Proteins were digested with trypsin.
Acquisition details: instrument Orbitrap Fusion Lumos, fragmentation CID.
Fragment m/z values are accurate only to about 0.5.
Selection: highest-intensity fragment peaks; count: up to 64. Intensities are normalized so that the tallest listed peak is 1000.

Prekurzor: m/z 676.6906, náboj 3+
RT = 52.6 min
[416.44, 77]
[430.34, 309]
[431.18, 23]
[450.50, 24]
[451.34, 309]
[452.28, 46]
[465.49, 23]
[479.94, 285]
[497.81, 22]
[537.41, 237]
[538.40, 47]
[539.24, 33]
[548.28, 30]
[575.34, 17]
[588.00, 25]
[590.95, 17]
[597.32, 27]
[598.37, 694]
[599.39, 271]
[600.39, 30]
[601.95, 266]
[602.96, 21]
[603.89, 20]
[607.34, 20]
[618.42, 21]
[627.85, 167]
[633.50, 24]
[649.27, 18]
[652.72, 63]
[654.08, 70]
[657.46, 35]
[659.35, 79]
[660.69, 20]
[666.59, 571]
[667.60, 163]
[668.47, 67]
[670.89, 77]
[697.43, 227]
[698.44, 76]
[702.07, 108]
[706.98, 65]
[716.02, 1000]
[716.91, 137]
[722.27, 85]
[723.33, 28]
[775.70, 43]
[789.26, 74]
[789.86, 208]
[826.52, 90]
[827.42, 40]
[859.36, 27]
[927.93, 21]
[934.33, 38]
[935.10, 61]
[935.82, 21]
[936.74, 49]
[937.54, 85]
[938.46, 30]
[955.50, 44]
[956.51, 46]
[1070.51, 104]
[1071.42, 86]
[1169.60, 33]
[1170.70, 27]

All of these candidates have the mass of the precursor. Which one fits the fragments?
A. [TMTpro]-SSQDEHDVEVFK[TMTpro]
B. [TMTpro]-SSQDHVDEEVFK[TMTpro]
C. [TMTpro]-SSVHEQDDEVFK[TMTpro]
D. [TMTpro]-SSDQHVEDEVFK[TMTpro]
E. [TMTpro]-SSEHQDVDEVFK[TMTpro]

The answer is B.

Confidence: confident
Explained peaks:
y1: 451.34
y2: 598.37
y3: 697.43
y4: 826.52
y5: 955.50
y6: 1070.51
y7: 1169.60
b3: 607.34
b4: 722.27
b5: 859.36
b5++: 430.34
b6++: 479.94
b7++: 537.41
b8++: 601.95
b9++: 666.59
b10++: 716.02
b11++: 789.86
y5-H2O: 937.54
y1 13C: 452.28
y2 13C: 599.39
y3 13C: 698.44
b4 13C: 723.33
y4 13C: 827.42
y6 13C: 1071.42
y7 13C: 1170.70